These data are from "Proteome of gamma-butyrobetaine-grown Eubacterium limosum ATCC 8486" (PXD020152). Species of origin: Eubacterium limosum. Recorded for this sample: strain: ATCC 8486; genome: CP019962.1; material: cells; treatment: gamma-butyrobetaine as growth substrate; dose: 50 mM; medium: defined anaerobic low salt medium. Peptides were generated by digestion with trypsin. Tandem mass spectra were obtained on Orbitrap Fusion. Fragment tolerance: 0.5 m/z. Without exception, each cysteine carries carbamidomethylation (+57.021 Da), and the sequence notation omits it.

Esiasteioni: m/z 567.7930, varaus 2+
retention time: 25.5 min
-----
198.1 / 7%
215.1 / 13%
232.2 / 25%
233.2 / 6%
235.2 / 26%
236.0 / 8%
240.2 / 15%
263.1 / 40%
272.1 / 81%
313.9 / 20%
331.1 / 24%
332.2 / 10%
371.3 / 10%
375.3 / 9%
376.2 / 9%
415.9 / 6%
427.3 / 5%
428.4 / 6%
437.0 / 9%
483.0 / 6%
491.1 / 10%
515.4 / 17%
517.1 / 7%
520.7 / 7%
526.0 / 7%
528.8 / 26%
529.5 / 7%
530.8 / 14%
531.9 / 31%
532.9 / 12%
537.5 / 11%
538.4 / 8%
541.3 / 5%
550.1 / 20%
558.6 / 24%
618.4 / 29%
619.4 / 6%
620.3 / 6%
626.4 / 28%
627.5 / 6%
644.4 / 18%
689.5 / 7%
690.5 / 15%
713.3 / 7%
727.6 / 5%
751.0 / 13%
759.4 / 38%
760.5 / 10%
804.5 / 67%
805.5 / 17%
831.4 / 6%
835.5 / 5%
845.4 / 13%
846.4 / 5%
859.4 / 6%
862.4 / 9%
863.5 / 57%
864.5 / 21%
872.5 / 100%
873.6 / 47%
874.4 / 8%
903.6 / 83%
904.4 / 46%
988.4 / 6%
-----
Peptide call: YVIDESGVPR (almost certain)
Mass error: -0.2 ppm | Share of listed intensity explained: 47% | Backbone bonds with an ion: 7 of 9 | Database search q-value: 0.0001 | Measured neutral mass: 1133.571 Da
Fragment ions: 235.2 (a2+), 263.1 (b2+), 272.1 (y2+), 371.3 (y3+), 428.4 (y4+), 437.0 (y8++), 491.1 (b4+), 515.4 (y5+), 558.6 (precursor-H2O++), 620.3 (b5+), 626.4 (y6-H2O+), 644.4 (y6+), 689.5 (b6-H2O+), 759.4 (y7+), 760.5 (y7+ isotope), 835.5 (a8+), 845.4 (b8-H2O+), 846.4 (b8-H2O+ isotope), 863.5 (b8+), 864.5 (b8+ isotope), 872.5 (y8+), 873.6 (y8+ isotope)